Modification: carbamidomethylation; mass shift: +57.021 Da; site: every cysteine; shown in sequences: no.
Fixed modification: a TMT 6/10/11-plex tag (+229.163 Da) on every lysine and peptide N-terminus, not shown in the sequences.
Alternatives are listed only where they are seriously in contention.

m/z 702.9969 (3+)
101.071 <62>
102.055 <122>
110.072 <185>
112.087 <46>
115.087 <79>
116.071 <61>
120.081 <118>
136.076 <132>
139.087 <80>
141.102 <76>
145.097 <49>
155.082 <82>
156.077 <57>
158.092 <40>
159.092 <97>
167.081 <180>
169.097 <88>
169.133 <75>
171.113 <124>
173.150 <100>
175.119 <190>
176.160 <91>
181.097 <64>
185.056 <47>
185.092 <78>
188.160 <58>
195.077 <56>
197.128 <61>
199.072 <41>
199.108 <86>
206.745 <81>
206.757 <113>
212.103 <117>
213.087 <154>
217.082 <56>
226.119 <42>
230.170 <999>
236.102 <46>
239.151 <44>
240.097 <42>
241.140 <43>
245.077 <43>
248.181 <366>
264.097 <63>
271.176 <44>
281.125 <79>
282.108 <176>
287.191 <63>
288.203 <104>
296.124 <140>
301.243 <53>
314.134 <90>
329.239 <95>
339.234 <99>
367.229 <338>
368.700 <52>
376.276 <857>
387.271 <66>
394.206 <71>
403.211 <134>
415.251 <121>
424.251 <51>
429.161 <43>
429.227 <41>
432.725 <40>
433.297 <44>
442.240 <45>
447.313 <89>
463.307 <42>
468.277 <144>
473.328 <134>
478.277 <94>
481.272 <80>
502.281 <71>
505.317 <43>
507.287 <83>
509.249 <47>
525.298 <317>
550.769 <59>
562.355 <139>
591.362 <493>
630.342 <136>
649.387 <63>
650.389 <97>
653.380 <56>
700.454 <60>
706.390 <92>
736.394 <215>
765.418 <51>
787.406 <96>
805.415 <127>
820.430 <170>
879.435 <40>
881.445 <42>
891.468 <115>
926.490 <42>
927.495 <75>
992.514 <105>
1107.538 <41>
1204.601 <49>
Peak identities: 110.072 imm H | 112.087 imm R-NH3 | 120.081 imm F | 230.170 intact tag | 271.176 y2-NH3 | 288.203 y2 | 296.124 internal-PDT-H2O | 314.134 internal-PDT | 339.234 a1 | 367.229 b1 | 368.700 b5++ | 387.271 y3 | 403.211 b6-H3PO4++ | 468.277 b2 | 507.287 b3-H2O | 509.249 b8-H3PO4++ | 525.298 b3 | 591.362 y5 | 706.390 y6 | 736.394 b5 | 805.415 b6-H3PO4 | 820.430 y7 | 891.468 y8 | 992.514 y9 | 1107.538 y10 | 1204.601 y11
ID: HTGPNS(ph)PDTANDGFVRL - 99%
Mods: phosphorylation on S6
Theoretical neutral mass: 2105.9734 Da
Error: -2.2 ppm
Intensity explained: 39%
Cleavages seen: 13 of 16

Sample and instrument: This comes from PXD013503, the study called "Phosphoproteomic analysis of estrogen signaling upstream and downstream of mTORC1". Organism of origin: Homo sapiens. Experimental condition: strain: MCF-7; material: cells; mixed conditions: estrogen; estrogen plus rapamycin. Acquisition instrument: Q Exactive.